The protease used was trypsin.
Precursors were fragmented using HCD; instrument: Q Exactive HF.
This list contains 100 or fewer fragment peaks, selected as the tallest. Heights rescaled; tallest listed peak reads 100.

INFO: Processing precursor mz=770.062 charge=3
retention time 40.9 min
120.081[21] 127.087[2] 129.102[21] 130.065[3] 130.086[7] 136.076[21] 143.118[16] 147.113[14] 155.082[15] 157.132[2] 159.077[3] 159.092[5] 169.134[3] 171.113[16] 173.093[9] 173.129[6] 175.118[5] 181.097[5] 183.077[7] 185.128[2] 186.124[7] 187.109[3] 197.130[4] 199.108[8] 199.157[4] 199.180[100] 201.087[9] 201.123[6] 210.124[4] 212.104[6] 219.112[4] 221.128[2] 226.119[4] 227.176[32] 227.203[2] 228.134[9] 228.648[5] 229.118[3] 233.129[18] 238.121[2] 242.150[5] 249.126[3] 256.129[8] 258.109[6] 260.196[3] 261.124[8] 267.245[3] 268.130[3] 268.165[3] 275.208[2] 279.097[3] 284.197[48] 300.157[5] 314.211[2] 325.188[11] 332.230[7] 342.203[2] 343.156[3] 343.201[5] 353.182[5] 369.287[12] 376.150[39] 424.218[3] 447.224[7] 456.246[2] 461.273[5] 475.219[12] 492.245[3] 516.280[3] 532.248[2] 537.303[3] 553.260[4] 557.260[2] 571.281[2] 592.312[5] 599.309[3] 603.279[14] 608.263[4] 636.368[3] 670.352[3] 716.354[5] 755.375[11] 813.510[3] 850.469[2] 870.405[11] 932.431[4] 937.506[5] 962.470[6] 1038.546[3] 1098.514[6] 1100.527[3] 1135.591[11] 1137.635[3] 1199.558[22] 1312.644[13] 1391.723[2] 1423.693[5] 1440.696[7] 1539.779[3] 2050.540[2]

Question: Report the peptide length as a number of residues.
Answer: Length: 22 residues.

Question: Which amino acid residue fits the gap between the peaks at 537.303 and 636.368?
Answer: The step is 99.065; valine (V) has residue mass 99.068 and matches it.

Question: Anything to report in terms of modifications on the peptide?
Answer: No.

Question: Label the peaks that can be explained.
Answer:
147.113 → y1 +K
260.196 → y2 +I
537.303 → y4 +NY
636.368 → y5 +V
850.469 → y7 +DV
937.506 → y8 +S
1038.546 → y9 +T
1135.591 → y10 +P
201.087 → b2 +EA
258.109 → b3 +G
571.281 → b6 +IAE
670.352 → b7 +V
129.102 → y1-H2O
130.086 → y1-NH3
183.077 → b2-H2O
353.182 → b4-H2O
424.218 → b5-H2O
553.260 → b6-H2O
1440.696 → b15-H2O
173.093 → a2
120.081 → imm. F
136.076 → imm. Y

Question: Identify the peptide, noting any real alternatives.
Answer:
1. EAGIAEVFTPGTPTSDVVNYIK [very high]

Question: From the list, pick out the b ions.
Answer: b2, b3, b6 and b7.

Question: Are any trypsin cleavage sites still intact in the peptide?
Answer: Count: 0.

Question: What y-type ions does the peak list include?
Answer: y1, y2, y4, y5, y7, y8, y9 and y10.